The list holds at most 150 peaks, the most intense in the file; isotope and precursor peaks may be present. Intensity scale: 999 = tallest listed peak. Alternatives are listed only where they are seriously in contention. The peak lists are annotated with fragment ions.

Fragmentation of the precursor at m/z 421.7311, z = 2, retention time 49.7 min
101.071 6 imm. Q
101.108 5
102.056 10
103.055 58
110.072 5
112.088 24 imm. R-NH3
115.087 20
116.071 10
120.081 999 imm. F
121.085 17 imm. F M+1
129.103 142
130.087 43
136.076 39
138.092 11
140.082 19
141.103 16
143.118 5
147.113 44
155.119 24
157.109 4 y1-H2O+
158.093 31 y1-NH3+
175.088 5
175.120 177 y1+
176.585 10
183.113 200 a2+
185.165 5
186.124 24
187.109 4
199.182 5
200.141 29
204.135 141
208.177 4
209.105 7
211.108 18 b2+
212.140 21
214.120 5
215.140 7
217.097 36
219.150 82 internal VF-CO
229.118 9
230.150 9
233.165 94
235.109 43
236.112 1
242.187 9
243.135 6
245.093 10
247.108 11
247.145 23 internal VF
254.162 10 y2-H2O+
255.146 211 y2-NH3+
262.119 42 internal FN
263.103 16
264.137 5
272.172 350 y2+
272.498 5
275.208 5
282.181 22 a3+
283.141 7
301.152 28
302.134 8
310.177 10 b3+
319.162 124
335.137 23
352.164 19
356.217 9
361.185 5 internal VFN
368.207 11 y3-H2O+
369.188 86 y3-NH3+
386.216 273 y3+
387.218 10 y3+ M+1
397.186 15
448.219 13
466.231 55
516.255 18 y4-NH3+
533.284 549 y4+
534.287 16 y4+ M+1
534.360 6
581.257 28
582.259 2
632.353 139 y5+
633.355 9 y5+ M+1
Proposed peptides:
  [Gln->pyro-Glu]-QVVFNPR | confident
PTMs: cyclisation to pyroglutamate on the N-terminus | Elemental formula: C39H59N11O10 | Calculated mass: 841.4446 Da | Error: +3.6 ppm | Share of listed intensity explained: 72% | Bond coverage: 5 of 6 | Neutral mass: 841.448 Da | Order not fixed by the main ion series: Q1-V2

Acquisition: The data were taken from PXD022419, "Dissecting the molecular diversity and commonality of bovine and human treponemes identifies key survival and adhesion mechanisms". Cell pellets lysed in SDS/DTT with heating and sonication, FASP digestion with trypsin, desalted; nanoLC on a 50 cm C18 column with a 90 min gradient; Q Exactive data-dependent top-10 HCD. Experimental condition: material: cell pellet. Proteolysis: trypsin. The instrument used was Q Exactive.